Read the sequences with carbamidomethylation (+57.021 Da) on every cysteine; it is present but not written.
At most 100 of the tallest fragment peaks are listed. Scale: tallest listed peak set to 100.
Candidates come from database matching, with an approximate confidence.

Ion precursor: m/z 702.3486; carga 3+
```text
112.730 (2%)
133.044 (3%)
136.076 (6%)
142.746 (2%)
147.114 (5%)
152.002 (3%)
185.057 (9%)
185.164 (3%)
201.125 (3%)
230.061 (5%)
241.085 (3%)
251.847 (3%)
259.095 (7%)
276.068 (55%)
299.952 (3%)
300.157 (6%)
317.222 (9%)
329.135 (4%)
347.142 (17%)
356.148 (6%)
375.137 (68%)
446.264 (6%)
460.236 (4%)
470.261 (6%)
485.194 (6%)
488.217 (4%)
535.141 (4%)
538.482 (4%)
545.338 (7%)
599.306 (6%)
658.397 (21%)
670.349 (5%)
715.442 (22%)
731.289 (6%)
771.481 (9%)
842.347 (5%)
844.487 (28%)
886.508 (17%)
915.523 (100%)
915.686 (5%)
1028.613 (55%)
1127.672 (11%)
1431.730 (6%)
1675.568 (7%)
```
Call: EEVPEEEYTIDIGK(+42.01)ANVK
Probability correct: 25%
Next best: EEVPEEEYTIDIGKANVK(+42.01) [10%]
Positional isomers that this scan does not fully resolve.
Neutral mass: 2104.024 Da
Identified fragments (first sequence): 136.076 imm Y | 147.114 y1 | 241.085 b2-H2O | 259.095 b2 | 658.397 y6 | 771.481 y7 | 842.347 b7 | 886.508 y8

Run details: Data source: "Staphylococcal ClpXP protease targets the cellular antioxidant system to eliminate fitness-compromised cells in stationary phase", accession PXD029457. The analysed material came from Staphylococcus aureus. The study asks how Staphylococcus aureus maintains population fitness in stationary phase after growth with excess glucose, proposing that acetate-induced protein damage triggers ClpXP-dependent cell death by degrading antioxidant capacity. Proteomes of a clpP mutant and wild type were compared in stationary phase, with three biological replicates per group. 100 µg protein reduced (DTT), alkylated (iodoacetamide), trypsin digested, C18 cleaned; 500 ng on 50 cm PepMap C18 nanoLC, 155 min gradient; Orbitrap Fusion Lumos DDA, HCD, MS1 120k, MS2 30k. Proteins were proteolysed with trypsin. Measurements were performed with Orbitrap Fusion Lumos as the instrument.